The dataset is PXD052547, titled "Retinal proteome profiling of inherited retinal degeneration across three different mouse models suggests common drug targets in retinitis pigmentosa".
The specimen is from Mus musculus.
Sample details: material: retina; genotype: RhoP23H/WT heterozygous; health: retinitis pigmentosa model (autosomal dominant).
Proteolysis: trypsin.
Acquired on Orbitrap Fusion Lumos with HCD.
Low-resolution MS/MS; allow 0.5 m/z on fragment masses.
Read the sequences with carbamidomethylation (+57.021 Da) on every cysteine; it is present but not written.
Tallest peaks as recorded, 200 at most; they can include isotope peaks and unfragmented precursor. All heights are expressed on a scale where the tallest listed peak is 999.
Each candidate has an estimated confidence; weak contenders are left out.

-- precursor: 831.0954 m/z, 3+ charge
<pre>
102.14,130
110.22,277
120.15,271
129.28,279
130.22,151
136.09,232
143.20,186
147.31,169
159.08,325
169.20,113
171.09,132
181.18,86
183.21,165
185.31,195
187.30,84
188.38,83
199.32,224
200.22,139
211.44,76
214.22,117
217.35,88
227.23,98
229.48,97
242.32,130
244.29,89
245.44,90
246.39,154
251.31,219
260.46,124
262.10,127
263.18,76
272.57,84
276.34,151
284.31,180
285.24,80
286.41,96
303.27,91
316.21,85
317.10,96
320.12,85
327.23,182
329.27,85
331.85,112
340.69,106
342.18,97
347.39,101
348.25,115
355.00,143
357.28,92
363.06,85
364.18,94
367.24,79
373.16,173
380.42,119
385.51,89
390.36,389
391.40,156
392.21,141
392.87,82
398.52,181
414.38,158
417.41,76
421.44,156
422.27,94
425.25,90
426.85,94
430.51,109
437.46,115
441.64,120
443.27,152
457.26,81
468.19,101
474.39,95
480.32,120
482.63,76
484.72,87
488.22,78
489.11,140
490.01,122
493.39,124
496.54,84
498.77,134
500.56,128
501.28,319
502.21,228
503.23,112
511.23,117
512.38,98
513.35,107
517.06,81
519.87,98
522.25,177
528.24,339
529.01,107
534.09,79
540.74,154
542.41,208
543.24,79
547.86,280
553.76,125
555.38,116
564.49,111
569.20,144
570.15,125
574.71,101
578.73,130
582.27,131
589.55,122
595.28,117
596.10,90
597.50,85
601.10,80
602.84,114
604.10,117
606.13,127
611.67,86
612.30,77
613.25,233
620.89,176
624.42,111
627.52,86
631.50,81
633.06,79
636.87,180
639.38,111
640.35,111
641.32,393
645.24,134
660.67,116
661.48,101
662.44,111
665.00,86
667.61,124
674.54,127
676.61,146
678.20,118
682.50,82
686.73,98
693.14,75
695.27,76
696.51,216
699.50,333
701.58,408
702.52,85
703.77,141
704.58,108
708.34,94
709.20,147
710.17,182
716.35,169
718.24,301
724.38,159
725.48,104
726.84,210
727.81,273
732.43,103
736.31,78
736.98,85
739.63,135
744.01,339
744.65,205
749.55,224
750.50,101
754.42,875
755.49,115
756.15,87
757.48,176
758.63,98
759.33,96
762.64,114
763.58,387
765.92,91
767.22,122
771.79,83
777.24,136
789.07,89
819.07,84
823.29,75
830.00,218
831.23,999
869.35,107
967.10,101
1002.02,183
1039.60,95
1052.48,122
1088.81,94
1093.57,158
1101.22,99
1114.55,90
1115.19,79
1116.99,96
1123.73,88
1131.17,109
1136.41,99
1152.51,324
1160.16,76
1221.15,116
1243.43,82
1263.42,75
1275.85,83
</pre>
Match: NFEHLIPDAPELIHDFLVNEK isolated at M+1
ID confidence: 0.85
Not ruled out: none
Modifications: none
Formula: C115H172N28O34
Monoisotopic mass: 2489.2591 Da
Share of listed intensity explained: 14%
Bonds covered: 8 of 20
Source protein: Coatomer subunit beta (Copb1, Q9JIF7)
Location: 165-185
Taxon: Mus musculus
Stretches of unproven order: N1-F2, E3-H4, P7-A9, P10-L12, H14-V18, N19-K21
Marked peaks: 110.22: imm. H | 120.15: imm. F | 262.10: b2 | 373.16: b3-18 or y3-17 | 390.36: y3 | 501.28: y8(2+) | 528.24: b4 | 641.32: b5 | 727.81: y12(2+) | 744.01: y19(3+) | 754.42: b6 | 755.49: b6+i | 1114.55: y9 | 1115.19: y19(2+)